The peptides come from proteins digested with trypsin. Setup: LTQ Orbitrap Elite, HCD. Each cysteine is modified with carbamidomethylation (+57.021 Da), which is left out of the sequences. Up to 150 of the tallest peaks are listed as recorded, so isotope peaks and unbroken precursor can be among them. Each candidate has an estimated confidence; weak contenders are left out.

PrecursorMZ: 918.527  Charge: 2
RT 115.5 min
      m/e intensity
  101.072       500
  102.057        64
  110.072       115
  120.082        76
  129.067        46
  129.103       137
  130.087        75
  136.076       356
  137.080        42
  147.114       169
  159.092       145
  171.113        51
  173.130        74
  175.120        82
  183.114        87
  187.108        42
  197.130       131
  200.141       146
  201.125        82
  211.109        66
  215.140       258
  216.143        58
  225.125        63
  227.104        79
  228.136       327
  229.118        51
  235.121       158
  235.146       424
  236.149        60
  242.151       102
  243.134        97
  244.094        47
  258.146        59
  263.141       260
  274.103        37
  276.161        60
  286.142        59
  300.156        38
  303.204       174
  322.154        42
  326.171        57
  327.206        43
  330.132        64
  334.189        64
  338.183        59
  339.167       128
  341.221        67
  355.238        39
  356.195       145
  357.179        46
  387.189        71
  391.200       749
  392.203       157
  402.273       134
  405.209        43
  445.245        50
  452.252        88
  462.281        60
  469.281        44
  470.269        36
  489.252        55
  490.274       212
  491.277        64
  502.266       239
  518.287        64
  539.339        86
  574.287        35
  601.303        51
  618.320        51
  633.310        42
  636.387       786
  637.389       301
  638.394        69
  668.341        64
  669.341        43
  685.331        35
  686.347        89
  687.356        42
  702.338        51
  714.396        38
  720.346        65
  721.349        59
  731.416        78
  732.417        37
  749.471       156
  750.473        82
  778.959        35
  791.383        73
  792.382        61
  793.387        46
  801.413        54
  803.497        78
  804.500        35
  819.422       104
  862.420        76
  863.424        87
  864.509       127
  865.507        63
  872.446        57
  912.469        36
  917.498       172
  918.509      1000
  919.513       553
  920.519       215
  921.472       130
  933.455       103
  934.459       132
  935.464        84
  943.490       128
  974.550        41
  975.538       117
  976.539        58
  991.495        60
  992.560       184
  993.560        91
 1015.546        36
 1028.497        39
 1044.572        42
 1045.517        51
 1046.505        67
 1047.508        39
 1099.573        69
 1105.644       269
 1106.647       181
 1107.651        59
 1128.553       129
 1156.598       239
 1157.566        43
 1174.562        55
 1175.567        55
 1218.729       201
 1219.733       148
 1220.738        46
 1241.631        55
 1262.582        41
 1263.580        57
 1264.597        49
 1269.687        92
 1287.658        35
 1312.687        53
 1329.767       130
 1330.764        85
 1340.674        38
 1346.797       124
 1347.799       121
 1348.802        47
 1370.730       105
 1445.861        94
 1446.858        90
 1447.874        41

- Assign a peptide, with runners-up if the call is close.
  YVQVQLLQDIPHVGVK (99%)

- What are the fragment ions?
  636.39 y6; 391.20 b3; 101.07 imm(Q); 235.15 a2; 136.08 imm(Y); 228.14 int(VQ); 637.39 y6 iso1; 1105.64 y10; 263.14 b2; 490.27 b4; 1218.73 y11; 992.56 y9; 1106.65 y10 iso1; 303.20 y3; 147.11 y1; 235.12 int(PH); 392.20 b3 iso1; 749.47 y7; 1219.73 y11 iso1; 200.14 int(VQ-CO); 356.20 int(QVQ); 129.10 y1-H2O; 402.27 y4; 1329.77 y12-NH3; 1346.80 y12; 1347.80 y12 iso1; 975.54 y9-NH3; 110.07 imm(H); 242.15 int(QL); 1445.86 y13; 993.56 y9 iso1; 1446.86 y13 iso1; 539.34 y5; 1330.76 y12-NH3 iso1; 201.13 int(DI-CO); 750.47 y7 iso1; 731.42 b6; 130.09 y1-NH3; 638.39 y6 iso2; 341.22 int(VQL); 491.28 b4 iso1; 334.19 int(PHV); 236.15 a2 iso1; 1107.65 y10 iso2; 976.54 y9-NH3 iso1; 326.17 int(DIP); 229.12 int(DI); 601.30 b5-NH3; 244.09 int(QD); 1348.80 y12 iso2; 1220.74 y11 iso2; 357.18 int(LQD); 469.28 int(QVQL); 327.21 int(VQV); 137.08 imm(Y) iso1; 974.55 y9-H2O; 355.24 int(QLL); 732.42 b6 iso1

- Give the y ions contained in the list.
  y1, y3, y4, y5, y6, y7, y9, y10, y11, y12 and y13.

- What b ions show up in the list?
  b2, b3, b4 and b6.

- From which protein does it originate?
  Mitochondrial 54S ribosomal protein MRPL50 (CAALFM_C207030CA, A0A1D8PHU0), residues 36 to 51.

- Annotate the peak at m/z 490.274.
  The annotation at m/z 490.274 is b4, which stands for the first 4 residues (YVQV), charge 1+.